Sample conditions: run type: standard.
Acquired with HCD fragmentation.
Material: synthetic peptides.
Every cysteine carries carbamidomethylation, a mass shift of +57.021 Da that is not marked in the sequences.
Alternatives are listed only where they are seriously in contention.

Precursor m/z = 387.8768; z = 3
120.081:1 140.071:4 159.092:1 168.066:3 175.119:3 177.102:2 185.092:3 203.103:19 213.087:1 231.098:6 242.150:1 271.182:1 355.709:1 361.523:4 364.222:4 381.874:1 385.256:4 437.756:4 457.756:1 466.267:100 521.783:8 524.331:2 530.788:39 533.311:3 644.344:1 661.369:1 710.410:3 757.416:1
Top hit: TEGFWRPLR
Probability: 0.99
Mods: none
Calculated monoisotopic mass: 1160.6091 Da
Error: -0.4 ppm
Explained intensity: 89%
Backbone bonds with an ion: 7 of 8
Fragment annotation:
175.119 y1 +R
385.256 y3 +PL
271.182 y4^2 +R
364.222 y5^2 +W
437.756 y6^2 +F
466.267 y7^2 +G
530.788 y8^2 +E
231.098 b2 +TE
524.331 y4-17
710.410 y5-17
355.709 y5-17^2
457.756 y7-17^2
521.783 y8-18^2
213.087 b2-18
203.103 a2
381.874 precursor-18^3
120.081 immonium F
159.092 immonium W